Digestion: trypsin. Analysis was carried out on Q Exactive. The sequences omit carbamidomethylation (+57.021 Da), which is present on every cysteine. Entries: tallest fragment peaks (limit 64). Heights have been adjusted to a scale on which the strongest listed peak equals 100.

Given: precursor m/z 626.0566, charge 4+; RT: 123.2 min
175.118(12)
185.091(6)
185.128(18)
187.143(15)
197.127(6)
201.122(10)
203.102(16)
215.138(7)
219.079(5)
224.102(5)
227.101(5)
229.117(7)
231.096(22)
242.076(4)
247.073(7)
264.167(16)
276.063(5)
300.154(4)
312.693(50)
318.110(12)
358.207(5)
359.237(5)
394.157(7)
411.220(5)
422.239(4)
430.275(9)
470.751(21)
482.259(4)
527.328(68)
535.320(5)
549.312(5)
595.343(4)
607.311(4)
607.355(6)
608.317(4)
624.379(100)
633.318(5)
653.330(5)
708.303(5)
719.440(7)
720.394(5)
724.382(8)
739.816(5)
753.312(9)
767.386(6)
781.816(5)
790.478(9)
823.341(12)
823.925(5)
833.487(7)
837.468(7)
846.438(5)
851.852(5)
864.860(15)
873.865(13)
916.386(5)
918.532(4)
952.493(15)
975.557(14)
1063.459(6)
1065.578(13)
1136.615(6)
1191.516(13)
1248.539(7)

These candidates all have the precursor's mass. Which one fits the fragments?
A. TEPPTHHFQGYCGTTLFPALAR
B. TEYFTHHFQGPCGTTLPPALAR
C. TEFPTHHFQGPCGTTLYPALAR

Answer: B

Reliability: near certain
Marked peaks:
y6	624.379
y5	527.328
y6^2	312.693
b2	231.096
int(AL)	185.128
y5^2	264.167
a2	203.102
int(TL-CO)	187.143
b15-H2O^2	873.865
b9	1191.516
y1	175.118
b14-H2O^2	823.341
b12^2	753.312
y4	430.275
int(TL)	215.138
b3	394.157
b10	1248.539
b8	1063.459
y6-NH3	607.355
int(TL-H2O)	197.127
y3	359.237
b13^2	781.816
b7	916.386